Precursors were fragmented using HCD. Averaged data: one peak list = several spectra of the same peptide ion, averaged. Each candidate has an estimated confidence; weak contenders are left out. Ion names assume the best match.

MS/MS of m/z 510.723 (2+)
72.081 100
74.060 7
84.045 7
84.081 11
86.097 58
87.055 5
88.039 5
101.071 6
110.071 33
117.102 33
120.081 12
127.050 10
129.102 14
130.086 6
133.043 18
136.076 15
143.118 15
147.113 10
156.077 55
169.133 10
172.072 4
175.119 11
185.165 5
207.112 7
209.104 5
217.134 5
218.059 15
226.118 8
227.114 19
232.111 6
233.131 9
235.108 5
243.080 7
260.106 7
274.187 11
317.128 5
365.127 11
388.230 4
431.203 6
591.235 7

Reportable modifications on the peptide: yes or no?
Yes; carbamidomethylation on C2 and carbamidomethylation on C5.

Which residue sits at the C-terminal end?
Histidine, i.e. H.

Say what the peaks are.
  156.077 y1
  227.114 y2
  431.203 y4
  591.235 y5
  260.106 b2
  317.128 b3
  209.104 y2-H2O
  232.111 a2
  218.059 internal C(+57.02)G
  365.127 internal C(+57.02)GF
  72.081 Imm-V
  86.097 Imm-L/I
  110.071 Imm-H
  120.081 Imm-F
  133.043 Imm-C(cam)

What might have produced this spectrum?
{"VC(+57.02)GIC(+57.02)GFAH": "near certain"}

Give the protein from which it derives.
Formate hydrogenlyase subunit 5 (hycE, P16431), residues 240 to 248; it is shared, with other genes numbering 1.

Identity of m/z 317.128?
The ion observed at m/z 317.128 is b3. It represents the first 3 residues (VCG), charge 1+.